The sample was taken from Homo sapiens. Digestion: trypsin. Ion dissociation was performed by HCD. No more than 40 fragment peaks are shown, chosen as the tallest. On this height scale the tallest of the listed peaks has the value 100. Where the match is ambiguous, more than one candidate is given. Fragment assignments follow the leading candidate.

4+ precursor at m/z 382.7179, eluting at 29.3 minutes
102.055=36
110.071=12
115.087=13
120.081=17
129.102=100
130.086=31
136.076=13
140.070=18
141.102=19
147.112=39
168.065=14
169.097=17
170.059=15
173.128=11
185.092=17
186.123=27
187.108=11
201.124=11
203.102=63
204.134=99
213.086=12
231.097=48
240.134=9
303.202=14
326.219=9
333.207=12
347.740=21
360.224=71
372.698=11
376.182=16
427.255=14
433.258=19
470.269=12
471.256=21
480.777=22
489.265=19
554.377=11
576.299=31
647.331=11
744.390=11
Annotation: [(147.112, "y1"), (204.134, "y2"), (303.202, "y3"), (360.224, "y4"), (489.265, "y5"), (576.299, "y6"), (647.331, "y7"), (744.390, "y8"), (372.698, "y8^2"), (433.258, "y13^3"), (231.097, "b2"), (129.102, "y1-H2O"), (130.086, "y1-NH3"), (186.123, "y2-H2O"), (187.108, "y2-NH3"), (471.256, "y5-H2O"), (213.086, "b2-H2O"), (203.102, "a2"), (141.102, "int(PA-CO)"), (169.097, "int(PA)"), (102.055, "immonium E")]
Candidates, best first:
1. TEVGRKLPASEGVGK: very strong
PTMs: none | Cleavages seen: 9 of 14 | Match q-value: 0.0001 | Precursor neutral mass: 1526.842 Da